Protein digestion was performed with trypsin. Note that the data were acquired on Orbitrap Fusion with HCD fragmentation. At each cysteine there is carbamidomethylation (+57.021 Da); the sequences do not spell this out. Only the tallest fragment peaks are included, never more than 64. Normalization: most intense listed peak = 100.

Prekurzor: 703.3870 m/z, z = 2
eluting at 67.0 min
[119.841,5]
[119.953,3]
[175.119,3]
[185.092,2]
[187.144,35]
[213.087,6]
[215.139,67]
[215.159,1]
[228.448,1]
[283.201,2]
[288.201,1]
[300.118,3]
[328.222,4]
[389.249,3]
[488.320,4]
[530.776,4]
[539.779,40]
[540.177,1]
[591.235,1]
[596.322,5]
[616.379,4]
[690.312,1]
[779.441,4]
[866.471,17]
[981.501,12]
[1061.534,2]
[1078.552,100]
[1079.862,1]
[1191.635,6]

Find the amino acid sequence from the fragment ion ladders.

Precursor neutral mass is 1404.759 Da (m/z 703.3870, charge state 2+).

Reading the y ions from the C-terminus, with water plus a proton (19.018) as the start:
y1 175.119: +156.101 = R
y2 288.201: +113.082 = L/I
y3 389.249: +101.048 = T
y4 488.320: +99.071 = V
y5 616.379: +128.059 = Q
y6 779.441: +163.062 = Y
y7 866.471: +87.030 = S
y8 981.501: +115.030 = D
y9 1078.552: +97.051 = P
y10 1191.635: +113.083 = L/I
Last y ion to whole peptide (MH+): 214.13 = maybe L/I + T; order not shown

Series: b; read from: N-terminus; start: a proton (1.007):
b2 215.139: +214.132 = maybe L/I + T; order not shown
b3 328.222: +113.083 = L/I

What the steps support is (214.132 Da)LPDSYQVTLR; they leave the rest open. L = Leu or Ile.

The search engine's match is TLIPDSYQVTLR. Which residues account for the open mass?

TL weighs 214.132, for the gap of 214.132.
The peptide's calculated mass is 1404.761 Da.

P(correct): 99%
Annotation:
y1: 175.119
int PD-CO: 185.092
a2: 187.144
int PD: 213.087
b2: 215.139
y2: 288.201
int PDS: 300.118
b3: 328.222
y3: 389.249
y4: 488.320
y9-H2O++: 530.776
y9++: 539.779
y10++: 596.322
y5: 616.379
int PDSYQV: 690.312
y6: 779.441
y7: 866.471
y8: 981.501
y9-NH3: 1061.534
y9: 1078.552
y10: 1191.635